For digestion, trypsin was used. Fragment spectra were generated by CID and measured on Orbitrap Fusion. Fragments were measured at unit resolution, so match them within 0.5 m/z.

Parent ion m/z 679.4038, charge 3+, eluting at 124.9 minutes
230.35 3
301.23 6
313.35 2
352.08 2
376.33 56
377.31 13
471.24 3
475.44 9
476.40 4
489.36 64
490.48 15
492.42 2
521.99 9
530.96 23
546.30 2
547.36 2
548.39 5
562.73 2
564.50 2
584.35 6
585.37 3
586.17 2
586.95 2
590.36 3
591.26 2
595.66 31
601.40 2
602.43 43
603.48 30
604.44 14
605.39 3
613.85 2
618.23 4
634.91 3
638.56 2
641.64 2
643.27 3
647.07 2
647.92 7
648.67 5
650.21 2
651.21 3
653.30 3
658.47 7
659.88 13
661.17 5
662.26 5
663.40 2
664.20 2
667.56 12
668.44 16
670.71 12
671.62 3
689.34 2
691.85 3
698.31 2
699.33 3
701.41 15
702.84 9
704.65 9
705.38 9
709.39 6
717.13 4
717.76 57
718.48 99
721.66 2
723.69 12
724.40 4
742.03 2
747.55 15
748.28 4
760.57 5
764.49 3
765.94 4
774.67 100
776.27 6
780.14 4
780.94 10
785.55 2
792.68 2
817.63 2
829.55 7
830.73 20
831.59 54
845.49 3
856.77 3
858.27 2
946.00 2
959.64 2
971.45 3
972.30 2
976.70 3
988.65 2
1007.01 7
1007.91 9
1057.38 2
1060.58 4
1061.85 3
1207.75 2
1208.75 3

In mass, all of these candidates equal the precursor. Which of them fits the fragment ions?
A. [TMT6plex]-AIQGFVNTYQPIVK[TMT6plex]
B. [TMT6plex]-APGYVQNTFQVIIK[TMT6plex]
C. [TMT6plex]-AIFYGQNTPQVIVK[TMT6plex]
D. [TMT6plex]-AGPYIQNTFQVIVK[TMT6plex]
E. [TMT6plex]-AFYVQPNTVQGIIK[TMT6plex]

Candidate B, [TMT6plex]-APGYVQNTFQVIIK[TMT6plex].

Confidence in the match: confident, 99%
Peak identities: 376.33 = y1, 489.36 = y2, 602.43 = y3, 701.41 = y4, 829.55 = y5, 976.70 = y6, 301.23 = b1, 618.23 = b4, 845.49 = b6, 1060.58 = b8, 530.96 = b8(2+), 1207.75 = b9, 668.44 = b10(2+), 717.76 = b11(2+), 774.67 = b12(2+), 830.73 = b13(2+), 521.99 = b8-H2O(2+), 377.31 = y1+i, 490.48 = y2+i